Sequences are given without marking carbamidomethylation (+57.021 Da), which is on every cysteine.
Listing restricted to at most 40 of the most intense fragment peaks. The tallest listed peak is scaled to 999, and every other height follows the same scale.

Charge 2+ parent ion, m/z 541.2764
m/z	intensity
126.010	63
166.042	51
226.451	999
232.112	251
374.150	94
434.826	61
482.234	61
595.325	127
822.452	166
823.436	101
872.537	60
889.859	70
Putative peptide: CVNIIGSYR
Posterior probability: 99%
Competing matches: none
Formula: C46H76N14O14S | Cleavages seen: 4 of 8
Assigned peaks: 232.112 (a2), 822.452 (y7), 595.325 (y5), 374.150 (b3), 482.234 (y4)

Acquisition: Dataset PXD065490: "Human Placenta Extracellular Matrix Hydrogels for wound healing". Sample source (organism): Homo sapiens. Sample conditions: material: decellularized placental extracellular matrix. The peptides come from proteins digested with trypsin. Analysis was carried out on Orbitrap Exploris 480.